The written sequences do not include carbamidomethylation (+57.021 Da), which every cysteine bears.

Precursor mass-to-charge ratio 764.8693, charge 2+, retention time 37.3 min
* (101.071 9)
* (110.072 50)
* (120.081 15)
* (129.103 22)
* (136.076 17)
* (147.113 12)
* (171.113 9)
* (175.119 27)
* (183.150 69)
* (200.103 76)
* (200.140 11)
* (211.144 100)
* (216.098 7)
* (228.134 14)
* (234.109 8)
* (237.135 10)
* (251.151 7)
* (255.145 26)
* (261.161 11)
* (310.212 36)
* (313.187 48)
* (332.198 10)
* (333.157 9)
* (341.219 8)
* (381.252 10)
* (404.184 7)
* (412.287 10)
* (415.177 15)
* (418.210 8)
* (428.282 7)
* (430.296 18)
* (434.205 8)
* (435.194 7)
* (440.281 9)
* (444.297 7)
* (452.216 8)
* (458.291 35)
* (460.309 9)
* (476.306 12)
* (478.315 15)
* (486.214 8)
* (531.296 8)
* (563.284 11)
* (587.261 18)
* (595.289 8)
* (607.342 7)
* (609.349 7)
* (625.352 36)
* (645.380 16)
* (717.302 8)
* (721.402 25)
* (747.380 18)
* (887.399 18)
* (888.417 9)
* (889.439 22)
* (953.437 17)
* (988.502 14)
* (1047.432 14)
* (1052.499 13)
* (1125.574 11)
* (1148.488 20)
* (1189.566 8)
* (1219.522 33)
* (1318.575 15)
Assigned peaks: 255.145 is y2; 415.177 is y3; 486.214 is y4; 587.261 is y5; 887.399 is y9; 1047.432 is y10; 1148.488 is y11; 1219.522 is y12; 1318.575 is y13; 211.144 is b2; 310.212 is b3; 381.252 is b4; 237.135 is y2-H2O; 183.150 is a2; 110.072 is imm. H
Sequences that fit:
1. PLVATCGSGVTACHV (0.99)
Modifications: only the fixed ones
Elemental formula: C63H105N19O21S2
Theoretical neutral mass: 1527.7174 Da
Precursor error: +4.4 ppm
Cleavages seen: 9 of 14
Protein match: 3-mercaptopyruvate sulfurtransferase (MPST, P25325)
Protein's organism: Homo sapiens
Observed mass: 1527.724 Da
Order taken from the database: P1-L2, G7-V10, H14-V15

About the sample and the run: Organism of origin: Homo sapiens. Conditions of this sample: material: liver tissue; method: LC-MS/MS, Q Exactive HF. Fragmentation: HCD.